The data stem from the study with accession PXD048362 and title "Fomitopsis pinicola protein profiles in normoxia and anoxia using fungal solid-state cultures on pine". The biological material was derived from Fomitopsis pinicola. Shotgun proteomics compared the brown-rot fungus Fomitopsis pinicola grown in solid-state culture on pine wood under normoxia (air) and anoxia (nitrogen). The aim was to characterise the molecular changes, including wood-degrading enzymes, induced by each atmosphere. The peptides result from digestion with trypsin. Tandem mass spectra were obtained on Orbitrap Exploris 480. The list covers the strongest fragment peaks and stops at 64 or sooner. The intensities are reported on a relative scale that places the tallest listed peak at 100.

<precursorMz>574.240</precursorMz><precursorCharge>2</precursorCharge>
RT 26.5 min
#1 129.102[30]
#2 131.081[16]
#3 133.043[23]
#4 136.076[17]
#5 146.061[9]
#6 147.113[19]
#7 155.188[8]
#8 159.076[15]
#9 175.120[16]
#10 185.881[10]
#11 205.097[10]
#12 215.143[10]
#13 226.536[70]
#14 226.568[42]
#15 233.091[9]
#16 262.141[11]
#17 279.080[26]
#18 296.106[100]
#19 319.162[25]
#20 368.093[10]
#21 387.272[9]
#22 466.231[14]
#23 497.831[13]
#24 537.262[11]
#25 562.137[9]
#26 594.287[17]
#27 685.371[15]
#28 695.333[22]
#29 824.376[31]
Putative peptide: C[+57.0215]YETGAFGDK
Estimated probability: 99%
Chemical formula: C49H70N12O18S
Explained intensity: 58%
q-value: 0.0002
Precursor neutral mass: 1146.465 Da
Annotated peaks: y1 at 147.113, y2 at 262.141, y3 at 319.162, y4 at 466.231, y5 at 537.262, y6 at 594.287, y7 at 695.333, y8 at 824.376, y1-H2O at 129.102, a1 at 133.043, a2 at 296.106, internal TG-CO at 131.081, internal TG at 159.076, internal FG at 205.097, imm. Y at 136.076